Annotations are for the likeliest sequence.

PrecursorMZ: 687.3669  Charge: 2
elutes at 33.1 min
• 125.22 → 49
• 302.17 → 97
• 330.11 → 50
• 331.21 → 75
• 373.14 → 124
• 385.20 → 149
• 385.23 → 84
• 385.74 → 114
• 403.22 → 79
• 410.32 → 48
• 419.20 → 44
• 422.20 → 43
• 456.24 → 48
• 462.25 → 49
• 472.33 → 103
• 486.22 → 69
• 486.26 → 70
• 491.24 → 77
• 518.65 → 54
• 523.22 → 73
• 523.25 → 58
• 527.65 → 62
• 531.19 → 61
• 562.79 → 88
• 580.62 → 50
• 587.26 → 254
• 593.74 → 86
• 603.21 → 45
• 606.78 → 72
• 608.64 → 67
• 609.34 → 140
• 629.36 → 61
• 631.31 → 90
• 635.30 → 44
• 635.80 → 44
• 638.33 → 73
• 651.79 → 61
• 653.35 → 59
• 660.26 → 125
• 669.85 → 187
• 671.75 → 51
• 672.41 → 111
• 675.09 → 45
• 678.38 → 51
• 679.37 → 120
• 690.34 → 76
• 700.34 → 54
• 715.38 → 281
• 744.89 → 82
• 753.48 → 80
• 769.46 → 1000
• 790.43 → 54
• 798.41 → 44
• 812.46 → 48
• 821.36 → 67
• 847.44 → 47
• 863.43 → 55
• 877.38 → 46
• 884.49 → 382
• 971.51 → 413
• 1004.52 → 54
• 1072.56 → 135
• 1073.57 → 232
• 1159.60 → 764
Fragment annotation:
- y4, 472.33
- y6 +AE, 672.41
- y7 +P, 769.46
- y7^2, 385.23
- y8 +D, 884.49
- y9 +S, 971.51
- y9^2, 486.26
- y10 +T, 1072.56
- y11 +S, 1159.60
- b3 +TIS, 302.17
- b4 +T, 403.22
- b4-H2O, 385.20
- b6-H2O, 587.26
Call: TISTSDPAEALIR
Confidence: high
Formula: C58H100N16O22 | Calculated monoisotopic mass: 1372.7198 Da | Precursor error: -0.4 ppm | Intensity explained: 48% | Bond coverage: 7 of 12 | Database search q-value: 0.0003 | Observed mass: 1372.719 Da | Order taken from the database: T1-I2, A8-E9, A10-R13

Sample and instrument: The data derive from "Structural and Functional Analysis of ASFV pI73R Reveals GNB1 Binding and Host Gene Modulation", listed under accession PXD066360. Sample source (organism): Sus scrofa domesticus. Experimental condition: strain: WSL (wild boar lung cell line); material: cells; genotype: overexpression of ASFV pI73R-GFP. Proteolytic enzyme: trypsin. Instrument of acquisition: timsTOF Pro.